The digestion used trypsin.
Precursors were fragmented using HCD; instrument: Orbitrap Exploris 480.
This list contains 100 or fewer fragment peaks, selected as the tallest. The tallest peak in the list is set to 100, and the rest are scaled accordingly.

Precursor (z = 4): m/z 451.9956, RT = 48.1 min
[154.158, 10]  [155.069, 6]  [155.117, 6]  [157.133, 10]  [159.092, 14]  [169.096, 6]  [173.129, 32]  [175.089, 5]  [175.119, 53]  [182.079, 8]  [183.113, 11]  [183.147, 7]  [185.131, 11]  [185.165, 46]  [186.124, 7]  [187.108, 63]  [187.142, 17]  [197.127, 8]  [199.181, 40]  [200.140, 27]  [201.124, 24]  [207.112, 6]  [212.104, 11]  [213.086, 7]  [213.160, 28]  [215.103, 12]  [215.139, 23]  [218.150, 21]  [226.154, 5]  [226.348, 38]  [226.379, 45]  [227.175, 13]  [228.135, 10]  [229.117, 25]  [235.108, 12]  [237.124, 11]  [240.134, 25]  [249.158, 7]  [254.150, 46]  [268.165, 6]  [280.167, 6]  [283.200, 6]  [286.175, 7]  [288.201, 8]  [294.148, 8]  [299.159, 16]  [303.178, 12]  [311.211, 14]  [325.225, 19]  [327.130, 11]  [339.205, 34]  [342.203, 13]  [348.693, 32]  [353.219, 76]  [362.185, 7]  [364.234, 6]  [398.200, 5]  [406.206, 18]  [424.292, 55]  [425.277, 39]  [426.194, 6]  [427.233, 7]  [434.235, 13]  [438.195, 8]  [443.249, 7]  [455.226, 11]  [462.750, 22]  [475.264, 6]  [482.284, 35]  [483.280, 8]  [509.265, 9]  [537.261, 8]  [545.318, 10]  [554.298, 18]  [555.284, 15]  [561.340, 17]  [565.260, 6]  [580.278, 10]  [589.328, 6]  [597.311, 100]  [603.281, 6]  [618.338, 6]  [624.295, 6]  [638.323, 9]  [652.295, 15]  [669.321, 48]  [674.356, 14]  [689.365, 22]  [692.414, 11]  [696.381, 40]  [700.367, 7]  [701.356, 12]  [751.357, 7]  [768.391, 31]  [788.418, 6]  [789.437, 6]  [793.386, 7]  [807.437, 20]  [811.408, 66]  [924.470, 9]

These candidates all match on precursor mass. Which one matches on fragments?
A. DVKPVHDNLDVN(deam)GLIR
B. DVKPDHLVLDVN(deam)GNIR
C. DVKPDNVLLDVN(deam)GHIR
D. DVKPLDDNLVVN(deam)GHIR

Choice C, DVKPDNVLLDVN(deam)GHIR.

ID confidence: 0.99
Identified fragments: 597.311 is y5, 811.408 is y7, 187.108 is a2, 175.119 is y1, 669.321 is b6, 696.381 is y6, 482.284 is y4, 348.693 is y6++, 768.391 is b7, 462.750 is y8++, 325.225 is internal VKP, 406.206 is y7++, 299.159 is y5++, 555.284 is b5, 652.295 is b6-NH3, 674.356 is y12-H2O++, 342.203 is internal LLD, 215.103 is b2, 455.226 is internal KPDN, 327.130 is internal PDN, 580.278 is y5-NH3, 288.201 is y2, 751.357 is b7-NH3